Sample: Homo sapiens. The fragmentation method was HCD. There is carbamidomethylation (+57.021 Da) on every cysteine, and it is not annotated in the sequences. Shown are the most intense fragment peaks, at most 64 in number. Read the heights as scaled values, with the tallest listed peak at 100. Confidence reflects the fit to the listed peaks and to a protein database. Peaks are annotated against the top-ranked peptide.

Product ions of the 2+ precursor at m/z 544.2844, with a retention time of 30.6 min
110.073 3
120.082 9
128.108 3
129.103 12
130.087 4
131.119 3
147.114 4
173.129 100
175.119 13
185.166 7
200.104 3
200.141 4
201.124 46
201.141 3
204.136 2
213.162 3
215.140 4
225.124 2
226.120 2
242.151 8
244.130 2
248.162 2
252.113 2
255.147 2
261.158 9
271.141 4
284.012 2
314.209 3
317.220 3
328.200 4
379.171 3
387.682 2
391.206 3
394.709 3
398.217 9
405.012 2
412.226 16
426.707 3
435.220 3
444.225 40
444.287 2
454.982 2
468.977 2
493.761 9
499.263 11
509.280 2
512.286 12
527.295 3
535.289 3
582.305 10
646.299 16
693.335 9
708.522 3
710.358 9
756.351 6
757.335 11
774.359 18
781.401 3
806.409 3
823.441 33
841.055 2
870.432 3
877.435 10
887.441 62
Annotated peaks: 147.11 y1 +K; 261.16 y2 +N; 398.22 y3 +H; 499.26 y4 +T; 646.30 y5 +M(ox); 774.36 y6 +Q; 387.68 y6^2+; 887.44 y7 +L; 444.23 y7^2+; 493.76 y8^2+ +V; 201.12 b2 +TV; 314.21 b3 +L; 129.10 y1-H2O; 130.09 y1-NH3; 244.13 y2-NH3; 582.31 y5-CH4SO; 710.36 y6-CH4SO; 756.35 y6-H2O; 757.34 y6-NH3; 379.17 y6-NH3^2+; 823.44 y7-CH4SO; 412.23 y7-CH4SO^2+; 435.22 y7-H2O^2+; 173.13 a2; 512.29 prec-CH4SO^2+; 185.17 int VL-CO; 213.16 int VL; 242.15 int LQ; 110.07 imm(H)
Proposed peptide: TVLQM(ox)THNK 99%
Precursor error: +4.7 ppm | Bonds covered: 8 of 8 | From protein: Optineurin (OPTN, Q96CV9) | Order not shown by the fragments: none